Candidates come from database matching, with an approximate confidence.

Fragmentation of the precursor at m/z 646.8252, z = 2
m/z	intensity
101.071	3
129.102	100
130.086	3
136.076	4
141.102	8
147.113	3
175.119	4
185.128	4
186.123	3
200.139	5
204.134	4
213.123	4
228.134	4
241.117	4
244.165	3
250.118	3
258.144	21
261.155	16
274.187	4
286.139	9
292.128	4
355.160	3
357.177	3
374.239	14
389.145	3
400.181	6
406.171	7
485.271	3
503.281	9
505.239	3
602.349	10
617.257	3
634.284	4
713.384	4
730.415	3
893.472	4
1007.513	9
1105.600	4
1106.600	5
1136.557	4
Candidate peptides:
1. (cam)-VENYQVEIGGK: 0.90
Mods: carbamidomethylation on the N-terminus
Elemental formula: C56H89N15O20
Calculated monoisotopic mass: 1291.6408 Da
Mass error: -3.9 ppm
Intensity explained: 83%
Bond coverage: 10 of 10
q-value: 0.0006
Order taken from the database: none
Matched peaks: Imm-Q 101.071, a1 129.102, y1-17 130.086, Imm-Y 136.076, y1 147.113, y2-18 186.123, internal QV-28 200.139, y2 204.134, internal QV 228.134, a2 258.144, y3 261.155, b2 286.139, internal YQ 292.128, internal QVE 357.177, y4 374.239, b3 400.181, internal NYQ 406.171, y5-18 485.271, y5 503.281, internal NYQV 505.239, y6 602.349, y7-17 713.384, y7 730.415, y8 893.472, y9 1007.513, y10 1136.557

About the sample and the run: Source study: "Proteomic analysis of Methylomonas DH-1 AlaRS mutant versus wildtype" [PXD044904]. The biological source of the sample is Methylomonas sp. The study asks why a single-point mutation (L219M) in alanyl-tRNA synthetase raises lactate tolerance in the methanotroph Methylomonas sp. DH-1. Whole-cell proteomes of strains carrying wild-type AlaRS or AlaRS L219M were compared under normal growth and lactate stress. Recorded for this sample: strain: DH-1; material: cells; medium: nitrate mineral salts medium with 20% methane. Digestion of the proteins employed trypsin. Which instrument and fragmentation? Q Exactive Plus and HCD.